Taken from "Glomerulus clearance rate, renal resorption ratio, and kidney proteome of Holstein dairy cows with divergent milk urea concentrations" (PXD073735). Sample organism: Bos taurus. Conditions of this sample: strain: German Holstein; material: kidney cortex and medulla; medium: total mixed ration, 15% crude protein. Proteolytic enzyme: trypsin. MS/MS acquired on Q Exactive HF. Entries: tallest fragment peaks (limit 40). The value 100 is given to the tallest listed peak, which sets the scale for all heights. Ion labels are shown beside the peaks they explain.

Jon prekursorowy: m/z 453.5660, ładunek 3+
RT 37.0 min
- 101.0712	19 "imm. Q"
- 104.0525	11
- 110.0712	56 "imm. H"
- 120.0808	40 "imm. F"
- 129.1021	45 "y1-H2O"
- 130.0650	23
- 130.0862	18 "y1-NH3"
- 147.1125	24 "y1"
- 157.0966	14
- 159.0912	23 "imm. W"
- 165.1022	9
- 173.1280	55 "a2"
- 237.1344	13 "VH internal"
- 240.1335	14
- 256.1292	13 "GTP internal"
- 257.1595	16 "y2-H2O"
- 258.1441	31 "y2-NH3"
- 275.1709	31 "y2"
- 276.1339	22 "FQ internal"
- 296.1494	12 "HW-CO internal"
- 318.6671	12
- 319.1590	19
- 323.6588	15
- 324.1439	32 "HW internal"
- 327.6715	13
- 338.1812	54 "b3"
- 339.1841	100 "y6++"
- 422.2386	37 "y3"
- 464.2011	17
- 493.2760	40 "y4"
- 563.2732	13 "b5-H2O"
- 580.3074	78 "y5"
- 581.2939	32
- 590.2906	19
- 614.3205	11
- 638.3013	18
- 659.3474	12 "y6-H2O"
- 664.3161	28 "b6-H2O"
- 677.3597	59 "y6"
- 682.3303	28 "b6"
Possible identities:
1. TVHWGTPSAFQK - 99%
PTMs: none
Chemical formula: C63H91N17O17
Calculated mass: 1357.6779 Da
Error: -1.3 ppm
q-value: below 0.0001
Source protein: Xaa-Pro aminopeptidase 2 (XPNPEP2, E1B735)
Residues the ladder does not order: T1-H3, W4-T6